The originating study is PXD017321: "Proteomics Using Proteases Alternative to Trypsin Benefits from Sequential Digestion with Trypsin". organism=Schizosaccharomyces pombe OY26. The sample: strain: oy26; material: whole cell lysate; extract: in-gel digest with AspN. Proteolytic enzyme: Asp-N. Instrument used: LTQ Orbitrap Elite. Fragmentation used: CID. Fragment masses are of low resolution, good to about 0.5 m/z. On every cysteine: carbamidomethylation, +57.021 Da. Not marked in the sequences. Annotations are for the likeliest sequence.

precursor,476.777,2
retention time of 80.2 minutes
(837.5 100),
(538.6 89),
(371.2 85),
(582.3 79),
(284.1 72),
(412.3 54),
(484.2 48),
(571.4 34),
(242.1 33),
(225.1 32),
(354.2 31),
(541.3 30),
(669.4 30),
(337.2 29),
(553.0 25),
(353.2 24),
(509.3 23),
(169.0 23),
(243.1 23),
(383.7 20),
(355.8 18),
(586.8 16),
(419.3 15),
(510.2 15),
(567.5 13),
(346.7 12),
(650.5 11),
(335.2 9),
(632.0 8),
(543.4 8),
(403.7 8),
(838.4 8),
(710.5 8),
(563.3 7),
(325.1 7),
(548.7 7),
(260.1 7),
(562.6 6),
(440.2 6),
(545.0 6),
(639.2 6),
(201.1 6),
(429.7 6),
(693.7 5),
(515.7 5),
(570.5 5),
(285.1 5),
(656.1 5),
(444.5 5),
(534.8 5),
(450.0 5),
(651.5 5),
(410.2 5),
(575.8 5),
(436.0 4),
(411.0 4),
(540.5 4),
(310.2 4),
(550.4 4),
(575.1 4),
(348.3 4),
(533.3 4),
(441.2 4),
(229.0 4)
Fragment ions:
169.0: y_2-H2O
225.1: b_2-H2O
284.1: y_3
335.2: b_6²⁺
353.2: b_3-H2O
354.2: b_3-NH3
355.8: y_7²⁺
371.2: b_3
383.7: b_7²⁺
412.3: y_4
419.3: b_8²⁺
484.2: b_4
541.3: b_5
582.3: y_6
669.4: b_6
710.5: y_7
837.5: b_8
838.4: b_8 isotope
First choice: [+42.0106]-SLQIGKPAP - secure, 99%
Mods: acetylation on the N-terminus; Calculated monoisotopic mass: 951.5389 Da; Cleavages seen: 7 of 8; Protein match: Peroxiredoxin tpx1 (tpx1, O74887); Residues: 2-10; Protein's organism: Schizosaccharomyces pombe; Stretches of unproven order: S1-L2